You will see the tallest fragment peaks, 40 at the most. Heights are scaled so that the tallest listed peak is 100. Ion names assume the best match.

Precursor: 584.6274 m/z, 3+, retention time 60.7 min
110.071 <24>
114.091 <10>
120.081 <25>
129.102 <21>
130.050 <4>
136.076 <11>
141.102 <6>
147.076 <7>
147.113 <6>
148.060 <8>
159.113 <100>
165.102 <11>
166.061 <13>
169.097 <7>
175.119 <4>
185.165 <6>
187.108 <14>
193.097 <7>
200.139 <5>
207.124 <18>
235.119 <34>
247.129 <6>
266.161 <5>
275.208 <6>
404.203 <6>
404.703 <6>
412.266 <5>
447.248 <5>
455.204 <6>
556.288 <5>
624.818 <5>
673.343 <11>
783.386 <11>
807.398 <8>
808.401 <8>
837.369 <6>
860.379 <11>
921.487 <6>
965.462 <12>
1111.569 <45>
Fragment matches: 147.113 y1 | 275.208 y2 | 412.266 y3 | 1111.569 y8 | 556.288 y8++ | 624.818 y9++ | 673.343 y10++ | 783.386 y12++ | 187.108 b2 | 129.102 y1-H2O | 169.097 b2-H2O | 159.113 a2 | 207.124 internal PH-CO | 235.119 internal PH | 266.161 internal HK | 455.204 internal GYPH | 837.369 internal PEWTWH | 110.071 immonium H | 136.076 immonium Y
Top candidate: SVGYPHPEWTWHKK, 99%
Formula: C84H114N22O20
Intensity explained: 66%
Bonds covered: 7 of 13
Source protein: Neuroplastin (NPTN, A0A3Q1LL79)
Species: Bos taurus
Order not shown by the fragments: S1-V2, G3-Y4, P7-W11

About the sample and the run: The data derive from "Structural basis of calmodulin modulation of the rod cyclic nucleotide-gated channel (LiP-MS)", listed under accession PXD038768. Organism: Bos taurus. Conditions of this sample: material: rod outer segment membranes. Cleaved with trypsin. Acquisition: HCD on Orbitrap Exploris 480.